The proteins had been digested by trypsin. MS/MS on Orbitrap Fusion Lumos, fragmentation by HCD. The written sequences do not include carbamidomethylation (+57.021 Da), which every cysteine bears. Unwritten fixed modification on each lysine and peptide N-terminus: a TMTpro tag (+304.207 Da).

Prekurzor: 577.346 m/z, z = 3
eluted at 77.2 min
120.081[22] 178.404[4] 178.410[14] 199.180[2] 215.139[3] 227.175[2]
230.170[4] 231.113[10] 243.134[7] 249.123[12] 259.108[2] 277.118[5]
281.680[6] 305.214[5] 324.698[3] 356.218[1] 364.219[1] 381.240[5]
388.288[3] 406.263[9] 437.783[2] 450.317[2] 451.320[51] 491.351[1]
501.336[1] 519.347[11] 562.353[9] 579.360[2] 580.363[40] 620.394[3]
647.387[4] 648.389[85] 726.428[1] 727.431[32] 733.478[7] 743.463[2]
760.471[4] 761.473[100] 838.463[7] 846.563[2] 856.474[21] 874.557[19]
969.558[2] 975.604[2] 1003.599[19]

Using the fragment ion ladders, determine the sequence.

For the precursor at m/z 577.346 in charge state 3+, the neutral mass is 1729.016 Da.

Reading from the C-terminal end, the y series starts at water plus a proton (19.018):
y1 451.320: +432.302 = K(+304.21)
y2 580.363: +129.043 = E
y3 727.431: +147.068 = F
y4 856.474: +129.043 = E
y5 969.558: +113.084 = L/I
Step from the last y ion to MH+: 760.47 = residues not identified by this step

Starting from a proton (1.007), the b series reads from the N-terminus:
b1 406.263: +405.256 = T with the terminal +304.21
b2 519.347: +113.084 = L/I
b3 648.389: +129.042 = E
b4 761.473: +113.084 = L/I
b5 874.557: +113.084 = L/I
b6 1003.599: +129.042 = E
Delta mass, final b ion to full peptide (MH+ minus water): 708.41 = residues not identified by this step

Calculated mass 1729.016 Da; matched peptide TIELIEFEK. The ladders do not distinguish L from I.

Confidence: secure
Peak annotations: 761.47: b4, 648.39: b3, 451.32: y1, 580.36: y2, 727.43: y3, 120.08: imm F, 856.47: y4, 874.56: b5, 1003.60: b6, 249.12: int EF-CO, 519.35: b2, 406.26: b1, 562.35: y2-H2O, 733.48: a4, 838.46: y4-H2O, 243.13: int IE, 281.68: y2-H2O(2+), 277.12: int EF, 305.21: tag ion, 620.39: a3, 215.14: int IE-CO, 199.18: int LI-CO, 743.46: b4-H2O, 969.56: y5, 259.11: int EF-H2O, 846.56: a5, 227.18: int LI, 975.60: a6, 364.22: y3(2+), 491.35: a2, 356.22: int IEL, 501.34: b2-H2O